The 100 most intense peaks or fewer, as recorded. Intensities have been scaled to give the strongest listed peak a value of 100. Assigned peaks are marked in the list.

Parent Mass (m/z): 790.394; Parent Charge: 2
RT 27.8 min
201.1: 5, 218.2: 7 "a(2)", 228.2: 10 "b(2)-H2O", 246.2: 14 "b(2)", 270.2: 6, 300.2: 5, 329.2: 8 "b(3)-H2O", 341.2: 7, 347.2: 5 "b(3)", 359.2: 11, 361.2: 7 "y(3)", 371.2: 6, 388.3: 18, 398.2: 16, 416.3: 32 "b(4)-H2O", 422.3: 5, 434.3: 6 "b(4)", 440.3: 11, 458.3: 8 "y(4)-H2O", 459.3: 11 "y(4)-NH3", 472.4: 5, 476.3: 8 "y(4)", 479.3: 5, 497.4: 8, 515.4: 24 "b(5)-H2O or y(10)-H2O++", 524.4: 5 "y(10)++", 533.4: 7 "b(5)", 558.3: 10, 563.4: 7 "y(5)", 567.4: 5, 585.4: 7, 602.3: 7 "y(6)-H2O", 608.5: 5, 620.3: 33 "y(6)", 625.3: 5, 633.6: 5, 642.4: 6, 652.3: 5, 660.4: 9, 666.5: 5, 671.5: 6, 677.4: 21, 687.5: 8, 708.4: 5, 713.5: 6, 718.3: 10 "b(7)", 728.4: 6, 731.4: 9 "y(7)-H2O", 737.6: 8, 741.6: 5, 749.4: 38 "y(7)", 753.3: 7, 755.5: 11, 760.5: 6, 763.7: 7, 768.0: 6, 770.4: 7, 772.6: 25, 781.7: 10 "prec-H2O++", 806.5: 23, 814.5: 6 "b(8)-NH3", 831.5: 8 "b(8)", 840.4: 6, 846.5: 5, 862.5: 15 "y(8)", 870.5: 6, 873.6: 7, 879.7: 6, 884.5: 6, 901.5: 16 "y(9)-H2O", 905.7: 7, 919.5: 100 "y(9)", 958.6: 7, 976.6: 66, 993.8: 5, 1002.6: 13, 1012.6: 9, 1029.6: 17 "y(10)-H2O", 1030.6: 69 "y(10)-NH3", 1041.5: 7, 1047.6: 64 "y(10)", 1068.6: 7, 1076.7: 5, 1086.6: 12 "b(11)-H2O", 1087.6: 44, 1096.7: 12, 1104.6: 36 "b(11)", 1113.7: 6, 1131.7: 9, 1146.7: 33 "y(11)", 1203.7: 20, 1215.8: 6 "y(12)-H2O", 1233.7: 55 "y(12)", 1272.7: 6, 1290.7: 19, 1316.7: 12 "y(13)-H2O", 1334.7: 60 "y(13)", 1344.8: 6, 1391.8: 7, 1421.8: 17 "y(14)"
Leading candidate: [Carbamidomethyl]-TSTSVQGLEGSDTLK [0.70]

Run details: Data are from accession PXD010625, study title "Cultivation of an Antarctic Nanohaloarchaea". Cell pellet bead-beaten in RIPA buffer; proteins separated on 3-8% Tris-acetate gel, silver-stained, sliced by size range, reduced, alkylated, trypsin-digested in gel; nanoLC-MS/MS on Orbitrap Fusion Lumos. The sample: run type: fraction series; organism: Candidatus Nanohaloarchaeum antarcticus with Halorubrum lacusprofundi (enrichment co-culture); material: cells (whole cell protein extract); extract: SDS-PAGE gel slice, in-gel trypsin digest; fraction: gel slice 52-95 kDa. The proteins had been digested by trypsin. Spectrometer: Orbitrap Fusion Lumos. MS2 resolution: low (0.5 m/z tolerance).